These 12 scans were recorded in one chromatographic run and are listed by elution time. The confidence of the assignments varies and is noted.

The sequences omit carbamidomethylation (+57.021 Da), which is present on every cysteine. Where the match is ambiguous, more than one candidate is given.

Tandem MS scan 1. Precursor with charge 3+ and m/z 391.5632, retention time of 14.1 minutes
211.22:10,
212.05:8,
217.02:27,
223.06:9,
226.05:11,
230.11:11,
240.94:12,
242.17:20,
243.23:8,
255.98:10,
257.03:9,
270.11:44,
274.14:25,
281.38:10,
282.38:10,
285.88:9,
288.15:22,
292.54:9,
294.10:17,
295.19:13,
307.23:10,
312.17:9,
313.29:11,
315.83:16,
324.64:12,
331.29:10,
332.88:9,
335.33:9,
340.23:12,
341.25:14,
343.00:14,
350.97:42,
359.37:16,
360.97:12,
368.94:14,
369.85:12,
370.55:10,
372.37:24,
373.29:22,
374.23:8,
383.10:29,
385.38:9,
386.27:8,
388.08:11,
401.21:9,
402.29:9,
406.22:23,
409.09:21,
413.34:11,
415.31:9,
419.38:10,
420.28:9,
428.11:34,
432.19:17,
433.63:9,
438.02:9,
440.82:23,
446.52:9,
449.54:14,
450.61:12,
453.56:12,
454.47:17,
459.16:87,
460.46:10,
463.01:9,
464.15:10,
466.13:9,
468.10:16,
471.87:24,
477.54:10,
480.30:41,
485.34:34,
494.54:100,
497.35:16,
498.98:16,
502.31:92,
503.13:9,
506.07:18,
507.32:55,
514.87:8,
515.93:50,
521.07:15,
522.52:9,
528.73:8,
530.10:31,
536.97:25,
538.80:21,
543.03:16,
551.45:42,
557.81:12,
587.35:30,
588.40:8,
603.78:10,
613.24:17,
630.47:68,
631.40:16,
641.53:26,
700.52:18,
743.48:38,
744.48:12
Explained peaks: y(2) +VR (274.14); y(4) +GK (459.16); y(5) +K[Carbamyl] (630.47); y(5) 2+ (315.83); y(6) +L (743.48); y(6) 2+ (372.37); y(8) 2+ +SE (480.30); y(9) 2+ +A (515.93); y(10) 2+ +A (551.45); y(5) M+1 (631.40); y(6) M+1 (744.48)
Suggested sequence: AAASELK[Carbamyl]GKVR, probability 0.80; or AAASELKGK[Carbamyl]VR, probability 0.05
Localization is not certain.
Protein match: Protein disulfide-isomerase A6 homolog (pdi-6, Q11067)
Residues: 206-216

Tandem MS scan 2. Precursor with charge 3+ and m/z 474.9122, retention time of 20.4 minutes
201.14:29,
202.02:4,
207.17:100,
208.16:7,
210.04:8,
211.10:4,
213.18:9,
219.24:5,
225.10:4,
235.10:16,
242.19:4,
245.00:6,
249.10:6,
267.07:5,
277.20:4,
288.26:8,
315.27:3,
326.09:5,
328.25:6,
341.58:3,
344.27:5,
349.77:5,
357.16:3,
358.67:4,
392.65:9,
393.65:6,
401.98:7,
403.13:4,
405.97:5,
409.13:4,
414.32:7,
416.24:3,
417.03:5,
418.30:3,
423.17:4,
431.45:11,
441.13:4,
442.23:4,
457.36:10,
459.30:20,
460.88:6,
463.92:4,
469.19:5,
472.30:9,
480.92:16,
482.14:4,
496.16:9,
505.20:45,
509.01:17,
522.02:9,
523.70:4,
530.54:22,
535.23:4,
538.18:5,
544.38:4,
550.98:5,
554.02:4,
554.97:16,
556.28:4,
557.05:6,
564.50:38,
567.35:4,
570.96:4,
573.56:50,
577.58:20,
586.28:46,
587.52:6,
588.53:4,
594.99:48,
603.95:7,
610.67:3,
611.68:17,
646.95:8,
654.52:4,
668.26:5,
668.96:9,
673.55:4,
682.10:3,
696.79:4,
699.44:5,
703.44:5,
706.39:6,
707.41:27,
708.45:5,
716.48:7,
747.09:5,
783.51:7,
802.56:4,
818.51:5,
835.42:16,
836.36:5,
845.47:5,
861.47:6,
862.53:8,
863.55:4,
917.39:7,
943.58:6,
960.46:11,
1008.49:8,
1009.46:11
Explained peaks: y(2) +LR (288.26); y(3) +K[Carbamyl] (459.30); y(5) +EK (716.48); y(6) +E (845.47); y(7) +D (960.46); y(7) 2+ (480.92); y(8) 2+ +V (530.54); y(9) 2+ +E (594.99); b(2) +SF (235.10); b(6) (707.41); a(2) (207.17); b(6) M+1 (708.45)
Suggested sequence: SFEVDEEKK[Carbamyl]LR, probability 0.80; or SFEVDEEK[Carbamyl]KLR, probability 0.10
Localization is not certain.
Protein match: Small ribosomal subunit protein eS6 (rps-6, Q9NEN6)
Residues: 15-25

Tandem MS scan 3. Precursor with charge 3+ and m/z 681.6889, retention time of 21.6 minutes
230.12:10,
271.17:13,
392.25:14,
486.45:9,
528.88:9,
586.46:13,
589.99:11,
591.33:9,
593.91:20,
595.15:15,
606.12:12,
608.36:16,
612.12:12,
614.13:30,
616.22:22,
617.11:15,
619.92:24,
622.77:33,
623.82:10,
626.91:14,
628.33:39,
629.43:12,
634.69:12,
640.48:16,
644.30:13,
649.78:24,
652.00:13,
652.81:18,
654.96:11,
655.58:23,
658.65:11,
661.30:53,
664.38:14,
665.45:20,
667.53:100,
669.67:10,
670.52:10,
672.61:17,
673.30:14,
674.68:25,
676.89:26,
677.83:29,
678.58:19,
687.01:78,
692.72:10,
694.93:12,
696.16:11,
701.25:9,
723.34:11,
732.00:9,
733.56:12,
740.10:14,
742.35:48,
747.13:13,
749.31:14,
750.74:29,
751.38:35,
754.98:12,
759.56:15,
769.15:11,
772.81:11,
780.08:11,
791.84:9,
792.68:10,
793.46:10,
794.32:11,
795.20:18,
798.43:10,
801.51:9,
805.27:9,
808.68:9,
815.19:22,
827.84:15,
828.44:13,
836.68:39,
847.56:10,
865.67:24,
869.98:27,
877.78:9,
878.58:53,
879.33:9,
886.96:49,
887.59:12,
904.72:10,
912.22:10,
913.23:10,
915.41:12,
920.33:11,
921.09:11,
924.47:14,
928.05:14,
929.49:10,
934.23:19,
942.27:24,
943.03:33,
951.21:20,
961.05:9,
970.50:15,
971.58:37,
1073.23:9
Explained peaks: y(6) (742.35); y(10) 2+ (593.91); y(11) 2+ +W (687.01); y(12) 2+ +Q (751.38); y(13) 2+ +K[Carbamyl] (836.68); y(14) 2+ +T (886.96); y(15) 2+ +Q (951.21); b(3) +AAQ (271.17); y(5)-H2O (667.53); b(8) 2+ or y(8) 2+ (486.45); y(8) or b(8) (971.58)
Suggested sequence: AAQTK[Carbamyl]QWNTTQGRWPVK, probability 0.90
Theoretical neutral mass: 2042.0446 Da
Protein match: Large ribosomal subunit protein uL22 (rpl-17, Q9BL19)
Residues: 72-88

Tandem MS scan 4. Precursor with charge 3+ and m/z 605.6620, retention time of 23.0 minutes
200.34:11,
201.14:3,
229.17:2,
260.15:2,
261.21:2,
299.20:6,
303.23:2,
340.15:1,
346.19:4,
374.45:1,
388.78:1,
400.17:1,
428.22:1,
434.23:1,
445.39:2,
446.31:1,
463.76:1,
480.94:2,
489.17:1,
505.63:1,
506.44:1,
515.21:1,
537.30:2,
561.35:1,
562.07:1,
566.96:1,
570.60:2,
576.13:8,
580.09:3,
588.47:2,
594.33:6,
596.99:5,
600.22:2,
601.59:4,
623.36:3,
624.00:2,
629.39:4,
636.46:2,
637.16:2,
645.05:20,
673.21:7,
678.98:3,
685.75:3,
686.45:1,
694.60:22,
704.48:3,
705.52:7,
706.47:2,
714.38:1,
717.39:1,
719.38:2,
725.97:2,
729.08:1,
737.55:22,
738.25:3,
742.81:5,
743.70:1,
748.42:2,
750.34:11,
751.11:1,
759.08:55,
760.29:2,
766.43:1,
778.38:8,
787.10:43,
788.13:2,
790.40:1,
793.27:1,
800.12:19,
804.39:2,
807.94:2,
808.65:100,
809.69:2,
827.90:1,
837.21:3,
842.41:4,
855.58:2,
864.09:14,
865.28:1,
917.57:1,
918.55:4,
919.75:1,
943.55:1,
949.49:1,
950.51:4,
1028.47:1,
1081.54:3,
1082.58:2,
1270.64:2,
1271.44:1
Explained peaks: y(2) +K[Carbamyl]R (346.19); y(4) +IE (588.47); y(6) +SE (804.39); y(9) 2+ +QIR (601.59); y(10) 2+ +S (645.05); y(11) 2+ +V (694.60); y(12) 2+ +E (759.08); y(13) 2+ +V (808.65); b(2) +AQ (200.34); b(3) +V (299.20); b(8) (855.58); y(12)-H2O 2+ or y(12)-NH3 2+ (750.34)
Suggested sequence: AQVEVSQIRSEIEK[Carbamyl]R, probability 0.80

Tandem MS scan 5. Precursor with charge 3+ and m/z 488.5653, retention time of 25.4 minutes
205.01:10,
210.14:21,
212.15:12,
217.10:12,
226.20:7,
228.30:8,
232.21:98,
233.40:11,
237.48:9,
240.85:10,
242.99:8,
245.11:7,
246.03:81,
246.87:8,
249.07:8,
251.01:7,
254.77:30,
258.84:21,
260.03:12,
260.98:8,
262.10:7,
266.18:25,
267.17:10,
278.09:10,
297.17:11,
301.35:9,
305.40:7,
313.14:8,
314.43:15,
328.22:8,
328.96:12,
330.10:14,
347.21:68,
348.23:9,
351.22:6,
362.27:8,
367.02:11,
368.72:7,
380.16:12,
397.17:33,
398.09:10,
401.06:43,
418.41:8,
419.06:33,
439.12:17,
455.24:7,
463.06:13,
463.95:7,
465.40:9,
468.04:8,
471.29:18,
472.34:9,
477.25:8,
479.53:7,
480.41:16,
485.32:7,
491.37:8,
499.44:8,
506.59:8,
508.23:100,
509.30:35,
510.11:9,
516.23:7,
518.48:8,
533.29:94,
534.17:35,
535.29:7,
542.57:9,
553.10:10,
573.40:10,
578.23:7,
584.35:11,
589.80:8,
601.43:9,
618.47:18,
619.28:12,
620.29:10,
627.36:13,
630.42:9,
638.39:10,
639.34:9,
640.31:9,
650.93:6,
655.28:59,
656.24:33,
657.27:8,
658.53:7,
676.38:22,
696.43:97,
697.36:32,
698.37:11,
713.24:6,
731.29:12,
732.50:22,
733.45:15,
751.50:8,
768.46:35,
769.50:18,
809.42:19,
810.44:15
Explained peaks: y(2) +GR (232.21); y(3) +N[Deamidated] (347.21); y(4) +W (533.29); y(5) +Y (696.43); y(6) +L (809.42); b(2) +HQ (266.18); b(3) +N (380.16); b(4) +Q (508.23); b(4) 2+ (254.77); b(5) +F (655.28); b(5) 2+ (328.22); b(6) +L (768.46); y(4)-NH3 (516.23); b(4) M+1 (509.30); y(4) M+1 (534.17); b(5) M+1 (656.24); y(5) M+1 (697.36); b(6) M+1 (769.50)
Suggested sequence: HQNQFLYWN[Deamidated]GR, probability 0.99
Theoretical neutral mass: 1462.6742 Da
Protein match: Uncharacterized protein (B0379.1, Q9XU45)
Residues: 151-161

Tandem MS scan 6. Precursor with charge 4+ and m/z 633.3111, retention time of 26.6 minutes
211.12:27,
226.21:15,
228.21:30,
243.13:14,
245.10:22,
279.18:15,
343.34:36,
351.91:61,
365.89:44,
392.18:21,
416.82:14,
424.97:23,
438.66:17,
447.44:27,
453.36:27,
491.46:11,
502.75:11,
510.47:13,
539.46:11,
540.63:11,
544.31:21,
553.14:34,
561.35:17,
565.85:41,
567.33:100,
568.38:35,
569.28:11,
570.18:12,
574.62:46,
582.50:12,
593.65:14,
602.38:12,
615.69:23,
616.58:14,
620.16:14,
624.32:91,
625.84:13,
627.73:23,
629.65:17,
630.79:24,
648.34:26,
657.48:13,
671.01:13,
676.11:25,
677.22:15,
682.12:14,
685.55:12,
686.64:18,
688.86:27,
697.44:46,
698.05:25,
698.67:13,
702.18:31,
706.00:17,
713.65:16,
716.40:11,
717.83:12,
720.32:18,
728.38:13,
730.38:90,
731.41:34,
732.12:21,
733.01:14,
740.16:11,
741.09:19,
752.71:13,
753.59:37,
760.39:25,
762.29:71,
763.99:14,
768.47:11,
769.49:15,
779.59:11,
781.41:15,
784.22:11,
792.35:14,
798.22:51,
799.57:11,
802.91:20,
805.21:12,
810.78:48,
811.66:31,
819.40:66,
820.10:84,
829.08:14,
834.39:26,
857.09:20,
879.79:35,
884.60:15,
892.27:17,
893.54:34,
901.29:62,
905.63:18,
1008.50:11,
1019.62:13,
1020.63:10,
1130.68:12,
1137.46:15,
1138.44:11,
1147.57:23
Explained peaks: y(4) (561.35); y(5) +S (648.34); y(6) +W (834.39); y(7) +A (905.63); y(8) +N (1019.62); y(9) +Q (1147.57); y(9) 2+ (574.62); y(10) 2+ +V (624.32); y(11) 2+ +F (697.44); y(12) 2+ +E (762.29); y(13) 2+ +D (819.40); y(14) 2+ +Y (901.29); b(2) +AR (228.21); b(5) +PQN (567.33); b(6) +Y (730.38); b(6) 2+ (365.89); b(7) +Y (893.54); b(7) 2+ (447.44); b(8) +D (1008.50); b(9) +E (1137.46); b(2)-NH3 (211.12); b(4) or y(7) 2+ (453.36); b(5) M+1 (568.38); b(6) M+1 (731.41); y(8) M+1 (1020.63); b(9) M+1 (1138.44)
Suggested sequence: ARPQNYYDEFVQNAWSKSK[Carbamyl]R, probability 0.45; or ARPQNYYDEFVQNAWSK[Carbamyl]SKR, probability 0.40
Localization is not certain.
Protein match: Uncharacterized protein (C46G7.2, O02141)
Residues: 33-52

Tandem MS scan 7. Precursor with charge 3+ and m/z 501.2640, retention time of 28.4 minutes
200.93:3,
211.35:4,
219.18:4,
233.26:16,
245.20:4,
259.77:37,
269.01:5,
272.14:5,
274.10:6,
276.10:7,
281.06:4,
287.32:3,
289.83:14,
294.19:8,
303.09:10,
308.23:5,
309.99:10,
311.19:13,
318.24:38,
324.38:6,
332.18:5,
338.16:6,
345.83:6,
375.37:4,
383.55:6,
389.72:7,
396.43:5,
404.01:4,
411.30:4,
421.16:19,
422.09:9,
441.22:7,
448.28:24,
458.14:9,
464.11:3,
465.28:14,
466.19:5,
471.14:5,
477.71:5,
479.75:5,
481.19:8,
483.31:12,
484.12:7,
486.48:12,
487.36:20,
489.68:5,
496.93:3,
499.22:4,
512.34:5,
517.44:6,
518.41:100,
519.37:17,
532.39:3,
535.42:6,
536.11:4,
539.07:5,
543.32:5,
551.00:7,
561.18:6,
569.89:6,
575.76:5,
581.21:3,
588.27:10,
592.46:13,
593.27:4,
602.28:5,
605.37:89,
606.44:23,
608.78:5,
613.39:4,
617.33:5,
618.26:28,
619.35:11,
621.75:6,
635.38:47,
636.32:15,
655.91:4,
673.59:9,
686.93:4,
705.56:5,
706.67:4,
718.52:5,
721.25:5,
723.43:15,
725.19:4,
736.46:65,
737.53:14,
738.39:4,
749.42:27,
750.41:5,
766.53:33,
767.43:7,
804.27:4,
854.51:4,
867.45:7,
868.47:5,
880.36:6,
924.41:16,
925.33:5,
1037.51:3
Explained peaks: y(3) +FVR (421.16); y(4) +P (518.41); y(4) 2+ (259.77); y(5) +S (605.37); y(6) +M (736.46); y(7) +M (867.45); y(8) +G (924.41); y(9) +L (1037.51); b(3) +HGV (294.19); b(4) +K[Carbamyl] (465.28); b(4) 2+ (233.26); b(5) 2+ +L (289.83); b(6) +G (635.38); b(6) 2+ (318.24); b(7) +M (766.53); y(5)-NH3 (588.27); b(4)-NH3 (448.28); b(4) M+1 (466.19); y(5) M+1 (606.44); b(6) M+1 (636.32); y(6) M+1 (737.53); b(7) M+1 (767.43); y(8) M+1 (925.33)
Suggested sequence: HGVK[Carbamyl]LGMMSPFVR, probability 0.90
Theoretical neutral mass: 1500.7694 Da
Protein match: Dihydrolipoyllysine-residue succinyltransferase component of 2-oxoglutarate dehydrogenase complex, mitochondrial (dlst-1, O45148)
Residues: 286-298

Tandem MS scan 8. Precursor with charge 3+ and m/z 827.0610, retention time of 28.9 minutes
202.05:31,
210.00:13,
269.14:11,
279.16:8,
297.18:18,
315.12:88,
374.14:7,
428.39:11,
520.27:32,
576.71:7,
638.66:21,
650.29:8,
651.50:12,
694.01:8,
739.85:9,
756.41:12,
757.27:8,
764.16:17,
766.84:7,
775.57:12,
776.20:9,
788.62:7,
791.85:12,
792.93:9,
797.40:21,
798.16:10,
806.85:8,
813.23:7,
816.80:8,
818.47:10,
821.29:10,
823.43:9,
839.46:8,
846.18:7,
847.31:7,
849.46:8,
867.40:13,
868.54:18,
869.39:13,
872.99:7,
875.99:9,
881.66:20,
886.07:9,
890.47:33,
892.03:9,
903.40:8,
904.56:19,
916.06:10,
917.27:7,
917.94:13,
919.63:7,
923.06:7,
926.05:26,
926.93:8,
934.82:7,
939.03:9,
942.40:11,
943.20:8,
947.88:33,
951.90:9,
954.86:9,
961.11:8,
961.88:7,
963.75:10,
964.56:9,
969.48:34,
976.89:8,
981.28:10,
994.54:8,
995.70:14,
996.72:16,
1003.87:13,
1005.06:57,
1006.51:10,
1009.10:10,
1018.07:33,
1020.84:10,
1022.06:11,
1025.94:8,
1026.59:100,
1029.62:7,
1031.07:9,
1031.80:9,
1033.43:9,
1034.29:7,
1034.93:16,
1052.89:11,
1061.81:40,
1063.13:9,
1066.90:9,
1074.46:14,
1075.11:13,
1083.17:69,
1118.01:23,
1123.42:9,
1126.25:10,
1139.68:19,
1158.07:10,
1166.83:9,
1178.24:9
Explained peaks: y(4) (520.27); y(13) 2+ (797.40); y(14) 2+ +W (890.47); y(15) 2+ +A (926.05); y(16) 2+ +S (969.48); y(17) 2+ +N (1026.59); y(18) 2+ +I (1083.17); y(19) 2+ +L (1139.68); b(2) +NS (202.05); b(3) +L (315.12); b(4) +I (428.39); b(3)-H2O (297.18); prec-H2O 3+ (821.29)
Suggested sequence: NSLINSAWGNEEREGK[Carbamyl]MPFEK, probability 0.60

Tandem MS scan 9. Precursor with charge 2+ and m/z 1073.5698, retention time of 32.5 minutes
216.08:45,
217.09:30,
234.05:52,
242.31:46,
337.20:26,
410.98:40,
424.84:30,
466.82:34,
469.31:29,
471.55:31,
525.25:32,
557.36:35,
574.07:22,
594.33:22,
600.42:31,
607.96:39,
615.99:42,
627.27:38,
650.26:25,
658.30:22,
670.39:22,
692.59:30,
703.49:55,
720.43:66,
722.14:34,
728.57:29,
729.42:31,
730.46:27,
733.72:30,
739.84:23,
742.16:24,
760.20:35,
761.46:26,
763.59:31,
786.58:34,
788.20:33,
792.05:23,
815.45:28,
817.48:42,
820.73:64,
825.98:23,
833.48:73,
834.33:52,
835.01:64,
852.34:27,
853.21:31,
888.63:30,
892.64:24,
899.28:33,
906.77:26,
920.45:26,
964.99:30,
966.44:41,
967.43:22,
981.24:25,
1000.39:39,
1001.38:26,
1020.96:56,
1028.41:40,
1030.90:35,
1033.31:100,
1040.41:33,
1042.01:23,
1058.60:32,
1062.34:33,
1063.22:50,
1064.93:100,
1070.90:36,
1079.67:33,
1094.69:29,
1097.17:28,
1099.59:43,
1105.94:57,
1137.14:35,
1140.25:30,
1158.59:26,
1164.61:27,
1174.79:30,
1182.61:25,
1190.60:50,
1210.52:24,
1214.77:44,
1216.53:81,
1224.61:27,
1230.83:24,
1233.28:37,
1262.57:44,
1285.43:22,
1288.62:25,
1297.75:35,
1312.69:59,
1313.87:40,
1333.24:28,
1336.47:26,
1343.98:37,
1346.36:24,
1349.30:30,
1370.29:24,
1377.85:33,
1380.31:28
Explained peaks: y(2) +QS (234.05); y(10) (1158.59); y(12) +PG (1312.69); b(5) (557.36); b(6) +Y (720.43); b(7) +L (833.48); b(7)-H2O (815.45); y(12) M+1 (1313.87)
Suggested sequence: NKNVTYLPGNQQTLLNLQS at M+1, probability 0.98
Theoretical neutral mass: 2144.1226 Da
Protein match: Mitochondrial prohibitin complex protein 1 (phb-1, Q9BKU4)
Residues: 257-275

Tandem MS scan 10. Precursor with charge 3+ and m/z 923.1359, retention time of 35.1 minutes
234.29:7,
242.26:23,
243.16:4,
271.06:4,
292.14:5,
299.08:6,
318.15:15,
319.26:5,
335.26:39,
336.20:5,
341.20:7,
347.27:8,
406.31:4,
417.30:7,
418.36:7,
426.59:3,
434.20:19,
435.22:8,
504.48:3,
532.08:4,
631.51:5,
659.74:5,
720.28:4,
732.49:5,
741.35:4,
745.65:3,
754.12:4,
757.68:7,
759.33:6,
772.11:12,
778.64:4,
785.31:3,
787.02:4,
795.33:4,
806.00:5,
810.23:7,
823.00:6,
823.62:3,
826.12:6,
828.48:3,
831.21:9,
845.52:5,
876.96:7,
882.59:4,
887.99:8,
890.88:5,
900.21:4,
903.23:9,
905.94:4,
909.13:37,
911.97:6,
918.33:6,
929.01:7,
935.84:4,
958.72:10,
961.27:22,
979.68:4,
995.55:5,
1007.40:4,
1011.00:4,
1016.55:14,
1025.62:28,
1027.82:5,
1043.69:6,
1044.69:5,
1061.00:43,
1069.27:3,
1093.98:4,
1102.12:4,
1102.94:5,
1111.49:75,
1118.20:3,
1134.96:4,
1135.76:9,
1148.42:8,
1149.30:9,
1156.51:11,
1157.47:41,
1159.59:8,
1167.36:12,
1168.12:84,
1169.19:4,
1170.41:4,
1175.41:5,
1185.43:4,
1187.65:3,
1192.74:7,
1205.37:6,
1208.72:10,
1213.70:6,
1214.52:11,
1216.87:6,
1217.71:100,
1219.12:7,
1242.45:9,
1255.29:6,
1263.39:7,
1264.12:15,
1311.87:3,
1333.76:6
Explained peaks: y(2) +SK (234.29); y(3) +L (347.27); y(4) +A (418.36); y(7) +AEN (732.49); y(8) +I (845.52); y(11) +RAD (1187.65); y(15) 2+ (823.00); y(17) 2+ +FE (961.27); y(19) 2+ +AQ (1061.00); y(20) 2+ +T (1111.49); b(2) +YK[Carbamyl] (335.26); b(3) +V (434.20); b(2)-NH3 (318.15); a(3) (406.31); b(3) M+1 (435.22)
Suggested sequence: YK[Carbamyl]VLTAQFEQAEERADIAENALSK, probability 0.90
Theoretical neutral mass: 2766.3824 Da
Protein match: Myosin-3 (myo-3, P12844)
Residues: 1909-1932

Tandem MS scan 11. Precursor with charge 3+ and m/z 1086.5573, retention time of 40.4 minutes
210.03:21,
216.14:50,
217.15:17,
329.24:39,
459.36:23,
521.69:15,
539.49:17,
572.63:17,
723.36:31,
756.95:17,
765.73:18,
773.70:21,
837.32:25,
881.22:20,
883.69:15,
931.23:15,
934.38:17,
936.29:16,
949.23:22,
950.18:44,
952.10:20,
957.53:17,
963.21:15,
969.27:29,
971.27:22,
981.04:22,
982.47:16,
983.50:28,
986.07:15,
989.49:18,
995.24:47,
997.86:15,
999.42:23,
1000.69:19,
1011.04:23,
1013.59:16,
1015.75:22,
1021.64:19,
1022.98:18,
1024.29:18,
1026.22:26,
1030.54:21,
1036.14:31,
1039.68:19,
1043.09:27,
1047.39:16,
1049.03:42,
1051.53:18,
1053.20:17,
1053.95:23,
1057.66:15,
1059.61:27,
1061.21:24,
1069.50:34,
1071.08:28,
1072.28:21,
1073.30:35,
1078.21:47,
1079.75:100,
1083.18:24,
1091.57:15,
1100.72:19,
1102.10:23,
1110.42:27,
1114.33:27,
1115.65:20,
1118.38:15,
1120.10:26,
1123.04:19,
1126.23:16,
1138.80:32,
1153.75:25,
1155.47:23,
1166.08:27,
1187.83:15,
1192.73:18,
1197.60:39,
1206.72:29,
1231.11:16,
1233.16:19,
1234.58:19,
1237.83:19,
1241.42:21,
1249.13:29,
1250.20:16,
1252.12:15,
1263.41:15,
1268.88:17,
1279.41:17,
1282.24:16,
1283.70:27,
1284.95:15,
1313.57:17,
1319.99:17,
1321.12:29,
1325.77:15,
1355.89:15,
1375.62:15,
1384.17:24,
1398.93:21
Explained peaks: no ion series assigned
Suggested sequence: not identified

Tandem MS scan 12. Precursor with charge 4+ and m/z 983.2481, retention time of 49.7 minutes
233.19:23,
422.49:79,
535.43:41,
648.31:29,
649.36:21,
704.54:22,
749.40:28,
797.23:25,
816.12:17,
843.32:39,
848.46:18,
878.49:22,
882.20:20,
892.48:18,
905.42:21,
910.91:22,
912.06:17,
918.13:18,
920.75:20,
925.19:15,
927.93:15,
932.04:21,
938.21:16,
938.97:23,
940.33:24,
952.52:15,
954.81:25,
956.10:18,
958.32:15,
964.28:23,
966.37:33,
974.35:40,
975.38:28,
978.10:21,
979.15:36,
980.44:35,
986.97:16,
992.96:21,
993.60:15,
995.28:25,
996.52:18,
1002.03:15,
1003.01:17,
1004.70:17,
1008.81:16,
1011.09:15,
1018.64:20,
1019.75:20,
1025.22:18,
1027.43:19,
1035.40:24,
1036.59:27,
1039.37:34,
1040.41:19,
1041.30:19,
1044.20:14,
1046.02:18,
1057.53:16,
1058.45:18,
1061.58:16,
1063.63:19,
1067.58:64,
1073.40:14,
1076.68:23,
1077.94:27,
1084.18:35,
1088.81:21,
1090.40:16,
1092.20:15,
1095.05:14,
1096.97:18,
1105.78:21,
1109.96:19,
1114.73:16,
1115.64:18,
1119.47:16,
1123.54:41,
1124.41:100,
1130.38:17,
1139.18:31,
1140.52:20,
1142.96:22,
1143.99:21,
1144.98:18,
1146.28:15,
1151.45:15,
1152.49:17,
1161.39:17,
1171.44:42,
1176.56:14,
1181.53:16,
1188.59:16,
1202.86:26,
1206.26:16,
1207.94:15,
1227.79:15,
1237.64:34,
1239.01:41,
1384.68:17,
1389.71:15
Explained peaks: y(3) +SCR (422.49); y(4) +I (535.43); y(6) +TL (749.40); y(9) +ASQ (1035.40); y(11) +SD (1237.64); y(12) +F (1384.68); y(20) 2+ (1084.18); b(8) (940.33); b(9) +V (1039.37); b(15) 2+ (882.20); b(17) 2+ +LL (995.28); b(20) 2+ +SGL (1123.54); y(5) or b(6) (648.31); b(9) M+1 (1040.41)
Suggested sequence: TFSPKSEYVYKFDGLLLSGLPTTFSDASQTLISCR at M+1, probability 0.98
Theoretical neutral mass: 3927.9605 Da

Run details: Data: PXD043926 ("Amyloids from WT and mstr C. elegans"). Sample organism: Caenorhabditis elegans. Recorded for this sample: strain: N2; genotype: wild type; material: whole worms; time: young adult; extract: amyloid enrichment (water-recovered, NaCl-precipitated insoluble fraction). Proteins were subjected to digestion with trypsin. Instrument: Orbitrap Fusion Lumos (fragmentation by HCD). Fragments were measured at unit resolution, so match them within 0.5 m/z.